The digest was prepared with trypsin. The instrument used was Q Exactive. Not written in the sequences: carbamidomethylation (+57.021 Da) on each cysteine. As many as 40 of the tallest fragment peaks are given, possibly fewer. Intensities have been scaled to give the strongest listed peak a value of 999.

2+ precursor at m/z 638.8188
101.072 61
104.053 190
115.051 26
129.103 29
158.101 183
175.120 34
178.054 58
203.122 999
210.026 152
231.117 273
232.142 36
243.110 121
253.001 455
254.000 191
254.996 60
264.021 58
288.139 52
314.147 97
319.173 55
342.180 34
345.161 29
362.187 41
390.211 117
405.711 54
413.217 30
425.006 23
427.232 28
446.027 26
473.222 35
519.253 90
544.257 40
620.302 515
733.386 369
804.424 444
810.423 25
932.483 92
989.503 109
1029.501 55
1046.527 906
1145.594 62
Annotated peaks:
101.07 → immonium Q
104.05 → immonium M
115.05 → int. GG
175.12 → y1+
203.12 → a2+
231.12 → b2+
232.14 → y2+
243.11 → int. GGQ
288.14 → b3+
314.15 → int. GGQA
319.17 → y3+
342.18 → int. VGGQ
345.16 → b4+
390.21 → y4+
473.22 → b5+
519.25 → y5+
544.26 → b6+
620.30 → y6+
733.39 → y7+
804.42 → y8+
932.48 → y9+
989.50 → y10+
1029.50 → y11-NH3+
1046.53 → y11+
1145.59 → y12+
Suggested sequence: MVGGQAITEASGR (confidence 0.99)
Modifications: none; Elemental formula: C51H89N17O19S; Calculated mass: 1275.6241 Da; Precursor mass error: -0.9 ppm; Matched intensity: 77%; Bonds covered: 12 of 12; Precursor neutral mass: 1275.623 Da